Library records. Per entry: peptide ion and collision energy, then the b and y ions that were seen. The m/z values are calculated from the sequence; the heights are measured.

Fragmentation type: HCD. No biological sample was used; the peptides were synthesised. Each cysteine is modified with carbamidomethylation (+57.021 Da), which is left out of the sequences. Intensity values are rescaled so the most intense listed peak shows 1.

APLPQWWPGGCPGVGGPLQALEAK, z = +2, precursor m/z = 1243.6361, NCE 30
- (147.113,0.043) (y1)
- (169.097,0.050) (b2)
- (218.150,0.085) (y2)
- (460.277,0.100) (y4)
- (507.293,0.092) (b5)
- (531.314,0.171) (y5)
- (693.372,0.271) (b6)
- (804.414,0.190) (y17^2+)
- (869.509,0.148) (y8)
- (879.451,0.580) (b7)
- (897.454,0.095) (y18^2+)
- (926.531,0.072) (y9)
- (983.552,0.421) (y10)
- (1103.049,0.227) (y21^2+)
- (1236.695,0.523) (y13)
- (1250.578,0.094) (b11)
- (1607.821,1.000) (y17)

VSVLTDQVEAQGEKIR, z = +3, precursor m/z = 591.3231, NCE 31
- (175.119,0.069) (y1)
- (187.108,0.285) (b2)
- (286.176,0.079) (b3)
- (288.203,0.031) (y2)
- (301.685,0.005) (y5^2+)
- (399.260,0.024) (b4)
- (401.233,0.052) (y7^2+)
- (416.298,0.063) (y3)
- (465.754,0.041) (y8^2+)
- (500.308,0.005) (b5)
- (515.288,0.069) (y9^2+)
- (545.341,0.020) (y4)
- (579.317,0.177) (y10^2+)
- (602.362,0.187) (y5)
- (636.831,0.295) (y11^2+)
- (687.355,1.000) (y12^2+)
- (730.421,0.143) (y6)
- (743.393,0.017) (b7)
- (743.897,0.792) (y13^2+)
- (793.431,0.335) (y14^2+)
- (801.458,0.286) (y7)
- (836.947,0.427) (y15^2+)
- (930.500,0.482) (y8)
- (1029.569,0.190) (y9)
- (1157.627,0.059) (y10)
- (1272.654,0.062) (y11)
- (1373.702,0.046) (y12)

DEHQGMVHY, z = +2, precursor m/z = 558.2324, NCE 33
- (182.081,0.076) (y1)
- (245.077,0.032) (b2)
- (319.140,1.000) (y2)
- (349.632,0.004) (b6^2+)
- (382.136,0.487) (b3)
- (399.166,0.150) (b7^2+)
- (418.208,0.101) (y3)
- (436.198,0.541) (y7^2+)
- (467.695,0.169) (b8^2+)
- (500.719,0.057) (y8^2+)
- (510.194,0.232) (b4)
- (567.216,0.265) (b5)
- (606.270,0.292) (y5)
- (698.256,0.493) (b6)
- (734.329,0.113) (y6)
- (797.325,0.427) (b7)
- (871.388,0.069) (y7)
- (934.384,0.012) (b8)

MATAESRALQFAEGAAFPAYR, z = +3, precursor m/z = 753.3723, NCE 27
- (175.119,0.207) (y1)
- (203.085,0.206) (b2)
- (253.640,0.085) (y4^2+)
- (304.133,0.128) (b3)
- (327.174,0.085) (y5^2+)
- (409.219,0.083) (y3)
- (506.272,0.907) (y4)
- (530.266,0.609) (b10^2+)
- (603.800,0.472) (b11^2+)
- (639.319,0.212) (b12^2+)
- (653.341,0.736) (y5)
- (703.840,0.107) (b13^2+)
- (724.378,0.939) (y6)
- (732.351,0.543) (b14^2+)
- (747.345,0.595) (b7)
- (767.870,0.202) (b15^2+)
- (795.415,0.297) (y7)
- (818.383,0.105) (b8)
- (852.436,1.000) (y8)
- (877.952,0.159) (y16^2+)
- (931.467,0.340) (b9)
- (942.474,0.222) (y17^2+)
- (977.992,0.186) (y18^2+)
- (981.479,0.596) (y9)
- (1028.516,0.320) (y19^2+)
- (1052.516,0.266) (y10)
- (1059.525,0.378) (b10)
- (1064.035,0.180) (y20^2+)
- (1206.594,0.117) (b11)
- (1277.631,0.103) (b12)

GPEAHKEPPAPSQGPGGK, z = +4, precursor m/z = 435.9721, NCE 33
- (147.113,0.172) (y1)
- (155.081,0.354) (b2)
- (179.608,0.255) (y4^2+)
- (204.134,0.154) (y2)
- (208.119,0.067) (y5^2+)
- (261.156,0.285) (y3)
- (284.124,0.059) (b3)
- (315.159,0.076) (b9^3+)
- (338.838,0.130) (b10^3+)
- (358.208,0.526) (y4)
- (364.190,0.237) (y8^2+)
- (371.189,0.250) (b11^3+)
- (400.200,0.128) (b12^3+)
- (415.230,1.000) (y5)
- (423.709,0.285) (b8^2+)
- (472.235,0.221) (b9^2+)
- (507.754,0.791) (b10^2+)
- (543.289,0.212) (y6)
- (599.796,0.110) (b12^2+)
- (630.321,0.471) (y7)
- (692.336,0.086) (b14^2+)
- (727.373,0.229) (y8)
- (846.410,0.116) (b8)

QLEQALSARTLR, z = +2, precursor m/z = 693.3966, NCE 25
- (175.119,0.964) (y1)
- (242.150,0.183) (b2)
- (371.193,0.127) (b3)
- (389.251,0.167) (y3)
- (508.304,1.000) (y9^2+)
- (570.288,0.107) (b5)
- (572.825,0.100) (y10^2+)
- (703.421,0.103) (y6)
- (816.505,0.087) (y7)
- (887.542,0.093) (y8)
- (1211.674,0.476) (b11)

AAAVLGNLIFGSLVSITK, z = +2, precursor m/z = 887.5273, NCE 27
- (143.081,0.070) (b2)
- (147.113,0.050) (y1)
- (214.119,0.371) (b3)
- (248.160,0.261) (y2)
- (313.187,0.340) (b4)
- (361.245,0.072) (y3)
- (426.271,0.208) (b5)
- (448.277,0.197) (y4)
- (547.345,0.092) (y5)
- (597.336,0.057) (b7)
- (660.429,0.052) (y6)
- (710.420,0.274) (b8)
- (731.437,0.047) (y14^2+)
- (747.461,0.076) (y7)
- (804.483,0.341) (y8)
- (823.504,0.081) (b9)
- (951.551,0.842) (y9)
- (970.572,0.065) (b10)
- (1064.635,0.686) (y10)
- (1177.719,0.166) (y11)
- (1291.762,0.288) (y12)
- (1348.783,1.000) (y13)
- (1461.868,0.502) (y14)

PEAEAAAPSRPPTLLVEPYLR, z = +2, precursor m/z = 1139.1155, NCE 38
- (175.119,0.404) (y1)
- (227.103,0.341) (b2)
- (288.203,0.044) (y2)
- (298.140,0.374) (b3)
- (427.182,0.285) (b4)
- (498.219,0.188) (b5)
- (548.319,1.000) (y4)
- (569.257,0.199) (b6)
- (640.294,0.124) (b7)
- (649.379,0.111) (y11^2+)
- (677.362,0.063) (y5)
- (727.430,0.038) (y12^2+)
- (776.430,0.075) (y6)
- (819.472,0.097) (y14^2+)
- (854.991,0.077) (y15^2+)
- (889.514,0.083) (y7)
- (890.509,0.060) (y16^2+)
- (926.028,0.309) (y17^2+)
- (980.480,0.173) (b10)
- (990.549,0.029) (y18^2+)
- (1002.598,0.043) (y8)
- (1026.068,0.368) (y19^2+)
- (1103.646,0.028) (y9)
- (1200.699,0.079) (y10)
- (1297.751,0.699) (y11)
- (1388.717,0.023) (b14)
- (1501.801,0.038) (b15)
- (1600.869,0.062) (b16)
- (1729.912,0.345) (b17)

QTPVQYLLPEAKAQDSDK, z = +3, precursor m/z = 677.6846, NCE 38
- (147.113,0.177) (y1)
- (230.114,0.152) (b2)
- (262.140,0.078) (y2)
- (349.172,0.237) (y3)
- (426.235,0.235) (b4)
- (431.717,0.033) (y8^2+)
- (464.199,0.112) (y4)
- (496.238,0.026) (y9^2+)
- (544.765,0.378) (y10^2+)
- (592.257,0.167) (y5)
- (663.294,0.522) (y6)
- (739.380,0.027) (y13^2+)
- (791.389,0.204) (y7)
- (862.427,0.392) (y8)
- (991.469,0.168) (y9)
- (1088.522,1.000) (y10)
- (1201.606,0.183) (y11)
- (1314.690,0.072) (y12)
- (1477.753,0.026) (y13)

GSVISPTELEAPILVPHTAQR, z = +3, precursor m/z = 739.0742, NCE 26
- (145.061,0.010) (b2)
- (175.119,0.031) (y1)
- (244.129,0.473) (b3)
- (306.664,0.011) (y5^2+)
- (355.191,0.139) (y6^2+)
- (357.213,0.210) (b4)
- (374.215,0.032) (y3)
- (404.725,0.025) (y7^2+)
- (444.245,0.243) (b5)
- (461.267,0.012) (y8^2+)
- (475.262,0.035) (y4)
- (541.298,0.010) (b6)
- (566.335,0.139) (y10^2+)
- (601.854,0.102) (y11^2+)
- (612.321,0.028) (y5)
- (666.375,0.098) (y12^2+)
- (709.374,0.990) (y6)
- (722.917,0.134) (y13^2+)
- (771.388,0.017) (b8)
- (787.438,0.067) (y14^2+)
- (808.442,0.156) (y7)
- (837.962,0.077) (y15^2+)
- (884.472,0.010) (b9)
- (886.489,1.000) (y16^2+)
- (921.504,0.148) (b18^2+)
- (921.526,0.148) (y8)
- (930.005,0.809) (y17^2+)
- (986.547,0.173) (y18^2+)
- (1034.611,0.028) (y9)
- (1084.552,0.018) (b11)
- (1131.663,0.552) (y10)
- (1202.700,0.168) (y11)
- (1294.689,0.008) (b13)
- (1331.743,0.069) (y12)
- (1444.827,0.018) (y13)

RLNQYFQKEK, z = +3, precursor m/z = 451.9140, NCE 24
- (147.113,0.128) (y1)
- (192.621,0.009) (b3^2+)
- (202.629,0.008) (y3^2+)
- (256.651,0.104) (b4^2+)
- (266.658,0.016) (y4^2+)
- (270.192,0.047) (b2)
- (338.182,0.081) (b5^2+)
- (340.192,0.132) (y5^2+)
- (384.235,0.208) (b3)
- (404.250,0.132) (y3)
- (411.716,0.022) (b6^2+)
- (421.724,0.081) (y6^2+)
- (485.753,0.015) (y7^2+)
- (512.294,1.000) (b4)
- (532.309,0.361) (y4)
- (539.793,0.010) (b8^2+)
- (542.775,0.010) (y8^2+)
- (599.317,0.007) (y9^2+)
- (604.315,0.205) (b9^2+)
- (675.357,0.354) (b5)
- (679.377,0.680) (y5)
- (822.426,0.059) (b6)
- (842.441,0.132) (y6)
- (950.484,0.047) (b7)

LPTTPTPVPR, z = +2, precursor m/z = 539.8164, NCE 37
- (175.119,0.198) (y1)
- (211.144,0.281) (b2)
- (272.172,0.086) (y2)
- (312.192,0.079) (b3)
- (333.700,0.136) (y6^2+)
- (384.224,0.109) (y7^2+)
- (413.239,0.101) (b4)
- (468.293,0.181) (y4)
- (483.274,0.325) (y9^2+)
- (666.393,1.000) (y6)
- (767.441,0.283) (y7)
- (868.489,0.368) (y8)